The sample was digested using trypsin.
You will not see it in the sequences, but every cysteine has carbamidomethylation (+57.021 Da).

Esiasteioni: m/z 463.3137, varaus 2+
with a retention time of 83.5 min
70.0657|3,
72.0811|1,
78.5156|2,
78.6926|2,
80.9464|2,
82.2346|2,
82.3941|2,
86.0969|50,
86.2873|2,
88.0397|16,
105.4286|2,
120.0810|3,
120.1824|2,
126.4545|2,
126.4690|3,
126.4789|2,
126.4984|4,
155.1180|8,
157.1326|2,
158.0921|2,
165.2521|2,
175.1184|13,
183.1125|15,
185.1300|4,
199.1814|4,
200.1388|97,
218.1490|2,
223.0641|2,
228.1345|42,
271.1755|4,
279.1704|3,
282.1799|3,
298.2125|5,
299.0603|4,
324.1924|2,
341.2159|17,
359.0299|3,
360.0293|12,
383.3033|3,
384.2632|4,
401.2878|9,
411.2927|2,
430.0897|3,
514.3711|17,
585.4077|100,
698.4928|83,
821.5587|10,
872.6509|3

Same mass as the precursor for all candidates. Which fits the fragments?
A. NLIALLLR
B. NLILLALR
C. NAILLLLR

Answer A: NLIALLLR. A count of matched b and y ions gives 7 for A, 5 for B and 3 for C.

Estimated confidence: 99%
Assigned peaks: Imm-L/I at 86.0969; int(IA-CO) at 157.1326; y(1)-NH3 at 158.0921; y(1) at 175.1184; int(IA) at 185.1300; a(2) at 200.1388; b(2) at 228.1345; y(2)-NH3 at 271.1755; int(LIA) at 298.2125; b(3)-NH3 at 324.1924; b(3) at 341.2159; y(3)-NH3 at 384.2632; y(3) at 401.2878; y(4) at 514.3711; y(5) at 585.4077; y(6) at 698.4928